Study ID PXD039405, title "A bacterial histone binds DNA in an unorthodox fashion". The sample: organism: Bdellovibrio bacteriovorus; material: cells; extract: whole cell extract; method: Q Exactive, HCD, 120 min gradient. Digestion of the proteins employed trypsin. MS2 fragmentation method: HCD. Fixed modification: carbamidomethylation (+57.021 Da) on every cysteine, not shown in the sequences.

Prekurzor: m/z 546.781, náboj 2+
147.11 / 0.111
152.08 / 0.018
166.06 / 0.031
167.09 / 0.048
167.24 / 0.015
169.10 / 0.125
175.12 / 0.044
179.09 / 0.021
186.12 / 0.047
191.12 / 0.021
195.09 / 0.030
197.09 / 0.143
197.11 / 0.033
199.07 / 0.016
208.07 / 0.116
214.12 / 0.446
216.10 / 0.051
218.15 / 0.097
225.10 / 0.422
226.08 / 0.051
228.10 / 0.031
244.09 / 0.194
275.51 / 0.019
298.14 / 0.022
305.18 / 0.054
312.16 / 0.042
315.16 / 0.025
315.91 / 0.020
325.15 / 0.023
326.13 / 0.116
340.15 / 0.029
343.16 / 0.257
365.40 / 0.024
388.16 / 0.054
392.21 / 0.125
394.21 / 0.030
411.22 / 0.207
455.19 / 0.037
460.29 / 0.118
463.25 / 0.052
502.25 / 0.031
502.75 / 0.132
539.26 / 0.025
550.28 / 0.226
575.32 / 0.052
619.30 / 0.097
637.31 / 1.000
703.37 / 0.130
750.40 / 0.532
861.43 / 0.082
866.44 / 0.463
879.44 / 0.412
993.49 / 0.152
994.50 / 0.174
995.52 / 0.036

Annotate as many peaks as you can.
147.11	y1
218.15	y2
305.18	y3
392.21	y4
463.25	y5
550.28	y6
637.31	y7
750.40	y8
879.44	y9
993.49	y10
214.12	b2
343.16	b3
619.30	y7-H2O
861.43	y9-H2O
197.09	b2-NH3
325.15	b3-H2O
326.13	b3-NH3
186.12	a2
315.16	a3
216.10	internal-NE-CO
226.08	internal-NE-H2O
244.09	internal-NE
994.50	y10 13C

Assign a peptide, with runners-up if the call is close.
{"VNEISSASSAK": "confident, 99%"}